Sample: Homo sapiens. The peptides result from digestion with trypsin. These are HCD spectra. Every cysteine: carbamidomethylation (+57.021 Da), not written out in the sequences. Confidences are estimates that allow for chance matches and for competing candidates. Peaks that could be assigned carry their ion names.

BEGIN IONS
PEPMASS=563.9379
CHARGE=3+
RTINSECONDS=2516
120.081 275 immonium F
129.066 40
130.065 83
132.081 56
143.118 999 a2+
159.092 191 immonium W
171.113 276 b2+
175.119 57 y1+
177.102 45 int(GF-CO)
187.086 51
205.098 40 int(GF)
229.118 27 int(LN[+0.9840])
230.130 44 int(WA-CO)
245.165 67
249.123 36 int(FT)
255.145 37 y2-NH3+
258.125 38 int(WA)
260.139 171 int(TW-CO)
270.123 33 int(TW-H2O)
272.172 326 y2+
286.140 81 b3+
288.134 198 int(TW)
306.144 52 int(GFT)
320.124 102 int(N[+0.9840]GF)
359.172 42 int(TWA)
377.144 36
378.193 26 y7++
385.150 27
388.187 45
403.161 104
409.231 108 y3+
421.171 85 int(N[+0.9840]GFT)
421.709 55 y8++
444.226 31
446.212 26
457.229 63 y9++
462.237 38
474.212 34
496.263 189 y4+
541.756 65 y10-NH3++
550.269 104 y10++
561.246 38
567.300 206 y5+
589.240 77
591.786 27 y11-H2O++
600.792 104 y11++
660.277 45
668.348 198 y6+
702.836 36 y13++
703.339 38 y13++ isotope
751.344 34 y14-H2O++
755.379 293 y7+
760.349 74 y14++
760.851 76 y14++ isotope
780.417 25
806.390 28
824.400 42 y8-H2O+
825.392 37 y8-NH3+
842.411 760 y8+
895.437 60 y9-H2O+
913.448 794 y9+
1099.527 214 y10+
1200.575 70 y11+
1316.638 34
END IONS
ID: GLN[+0.9840]GFTWASSTASHPR
Assignment confidence: 0.99
Monoisotopic mass: 1688.7907 Da